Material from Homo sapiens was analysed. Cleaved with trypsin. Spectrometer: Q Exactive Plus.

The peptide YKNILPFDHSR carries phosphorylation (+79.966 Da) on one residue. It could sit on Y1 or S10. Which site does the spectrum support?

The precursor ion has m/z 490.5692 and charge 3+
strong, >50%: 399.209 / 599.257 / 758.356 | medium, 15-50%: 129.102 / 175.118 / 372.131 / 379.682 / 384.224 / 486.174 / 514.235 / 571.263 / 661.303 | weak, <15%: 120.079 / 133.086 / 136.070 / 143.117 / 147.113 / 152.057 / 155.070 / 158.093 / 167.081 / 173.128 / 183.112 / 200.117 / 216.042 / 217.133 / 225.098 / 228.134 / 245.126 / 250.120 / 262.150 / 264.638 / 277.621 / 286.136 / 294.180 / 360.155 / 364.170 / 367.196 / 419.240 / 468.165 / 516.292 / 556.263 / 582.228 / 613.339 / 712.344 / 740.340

With the modification on Y1 there is a fit to y3 at 399.209, b4 at 599.257 and y6 at 758.356; with it on S10 there is not. The modification is assigned to Y1: Y(ph)KNILPFDHSR.

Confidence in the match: confident, 99%
Marked peaks: 175.118 (y1) | 262.150 (y2) | 399.209 (y3) | 514.235 (y4) | 661.303 (y5) | 758.356 (y6) | 379.682 (y6 2+) | 372.131 (b2) | 486.174 (b3) | 599.257 (b4) | 712.344 (b5) | 158.093 (y1-NH3) | 245.126 (y2-NH3) | 740.340 (y6-H2O) | 468.165 (b3-H2O) | 582.228 (b4-NH3) | 216.042 (a1) | 571.263 (a4) | 225.098 (int(HS)) | 228.134 (int(NI)) | 360.155 (int(PFD)) | 120.079 (immonium F)